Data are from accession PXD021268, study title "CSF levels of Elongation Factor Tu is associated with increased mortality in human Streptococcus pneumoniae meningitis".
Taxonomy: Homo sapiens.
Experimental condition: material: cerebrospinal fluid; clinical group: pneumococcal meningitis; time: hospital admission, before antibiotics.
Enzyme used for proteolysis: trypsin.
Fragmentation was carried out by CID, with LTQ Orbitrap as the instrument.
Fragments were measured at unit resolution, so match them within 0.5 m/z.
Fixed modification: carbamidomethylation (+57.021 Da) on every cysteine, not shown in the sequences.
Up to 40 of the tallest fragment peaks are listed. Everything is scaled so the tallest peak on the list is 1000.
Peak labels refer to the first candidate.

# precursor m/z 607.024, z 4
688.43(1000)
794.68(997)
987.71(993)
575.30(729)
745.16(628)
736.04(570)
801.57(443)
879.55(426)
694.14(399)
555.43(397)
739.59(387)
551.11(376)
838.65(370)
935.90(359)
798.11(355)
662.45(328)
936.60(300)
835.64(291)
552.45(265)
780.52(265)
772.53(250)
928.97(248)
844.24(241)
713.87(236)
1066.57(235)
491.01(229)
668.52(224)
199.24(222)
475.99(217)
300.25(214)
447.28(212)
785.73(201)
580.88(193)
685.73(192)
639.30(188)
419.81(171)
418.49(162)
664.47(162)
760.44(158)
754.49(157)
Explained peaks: 418.49 is y4, 555.43 is y5, 668.52 is y6, 739.59 is y7, 838.65 is y8, 419.81 is y8 2+, 754.49 is y14 2+, 798.11 is y15 2+, 662.45 is y19 3+, 694.14 is b13 2+, 745.16 is b14 2+, 794.68 is b15 2+, 844.24 is b16 2+, 879.55 is b17 2+, 935.90 is b18 2+, 552.45 is b5-H2O, 736.04 is b14-H2O 2+
Candidate peptides:
#1 QQNAQGGFSSTQDTVVALHALSK with a calcium ion in place of two protons (+37.947 Da); the site is not settled	weak, 40%
Observed mass: 2424.067 Da